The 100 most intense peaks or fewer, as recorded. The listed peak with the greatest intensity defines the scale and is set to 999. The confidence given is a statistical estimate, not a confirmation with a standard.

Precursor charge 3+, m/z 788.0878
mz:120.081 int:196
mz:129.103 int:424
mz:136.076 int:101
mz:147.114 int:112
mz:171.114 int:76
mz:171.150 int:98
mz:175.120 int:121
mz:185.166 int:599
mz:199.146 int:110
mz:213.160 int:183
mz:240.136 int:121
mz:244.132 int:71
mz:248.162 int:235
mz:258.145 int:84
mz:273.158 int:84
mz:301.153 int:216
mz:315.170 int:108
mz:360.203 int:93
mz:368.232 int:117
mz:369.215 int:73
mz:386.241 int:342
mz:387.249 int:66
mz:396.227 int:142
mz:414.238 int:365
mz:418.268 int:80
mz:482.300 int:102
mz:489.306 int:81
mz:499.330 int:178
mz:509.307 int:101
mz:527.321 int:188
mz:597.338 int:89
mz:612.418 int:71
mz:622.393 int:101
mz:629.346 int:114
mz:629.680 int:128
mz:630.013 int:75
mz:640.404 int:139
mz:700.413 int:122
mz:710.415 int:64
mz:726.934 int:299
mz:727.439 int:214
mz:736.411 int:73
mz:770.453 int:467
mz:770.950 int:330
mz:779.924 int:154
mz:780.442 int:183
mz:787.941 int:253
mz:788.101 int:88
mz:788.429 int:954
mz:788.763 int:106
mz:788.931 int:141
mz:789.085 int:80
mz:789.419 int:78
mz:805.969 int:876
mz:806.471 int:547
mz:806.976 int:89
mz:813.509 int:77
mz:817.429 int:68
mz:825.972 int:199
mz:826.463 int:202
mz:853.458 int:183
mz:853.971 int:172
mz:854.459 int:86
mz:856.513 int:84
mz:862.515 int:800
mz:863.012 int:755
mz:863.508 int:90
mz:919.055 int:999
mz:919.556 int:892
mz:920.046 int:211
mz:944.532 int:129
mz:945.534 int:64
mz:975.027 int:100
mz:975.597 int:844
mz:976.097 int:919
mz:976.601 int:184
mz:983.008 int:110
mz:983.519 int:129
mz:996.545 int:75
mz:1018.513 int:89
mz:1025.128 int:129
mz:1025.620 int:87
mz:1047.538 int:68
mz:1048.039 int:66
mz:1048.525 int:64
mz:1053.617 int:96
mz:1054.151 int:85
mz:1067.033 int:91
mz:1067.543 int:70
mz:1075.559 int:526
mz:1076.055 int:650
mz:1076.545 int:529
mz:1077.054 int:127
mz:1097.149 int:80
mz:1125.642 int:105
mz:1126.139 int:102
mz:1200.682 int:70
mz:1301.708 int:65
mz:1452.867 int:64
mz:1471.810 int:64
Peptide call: LVGGAQMFSGLDNKMILNIGQR 0.99
Modifications: none
Chemical formula: C102H172N30O30S2
Monoisotopic mass: 2361.2297 Da
Precursor mass error: +5.0 ppm
Share of listed intensity explained: 17%
Bonds covered: 12 of 21
Protein match: Probable chemoreceptor glutamine deamidase CheD (cheD, A0A1M6FV54)
Neutral mass: 2361.242 Da
Annotation: 175.120 y1 +R; 360.203 y3 +GQ; 700.413 y6 +LNI; 813.509 y7 +I; 944.532 y8 +M; 1301.708 y11 +DNK; 1471.810 y13 +GL; 736.411 y13^2; 779.924 y14^2 +S; 853.458 y15^2 +F; 983.008 y17^2 +QM; 1018.513 y18^2 +A; 1075.559 y20^2 +GG; 213.160 b2 +LV; 1067.033 y20-NH3^2; 185.166 a2; 120.081 Imm-F; 945.534 y8 M+1; 1067.543 y20-NH3^2 M+1; 1076.055 y20^2 M+1
Looks chimeric with: LGSGVILLASPVGERVNLVAAVTK (3+, m/z 788.47): 147.114 y1; 171.114 b2; 248.162 y2; 258.145 b3; 315.170 b4; 414.238 b5; 418.268 y4; 489.306 y5; 527.321 b6; 640.404 b7; 1452.867 y14

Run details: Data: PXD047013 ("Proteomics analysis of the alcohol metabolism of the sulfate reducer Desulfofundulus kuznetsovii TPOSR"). Sample organism: Desulfofundulus sp. TPOSR. The sample: strain: TPOSR (DSM 110707); genome: GCF_011393055.1; material: cells; treatment: lactate (20 mM) as electron donor; time: mid-exponential phase. Proteins were cut into peptides with trypsin. Recorded with HCD fragmentation (instrument: Orbitrap Exploris 480).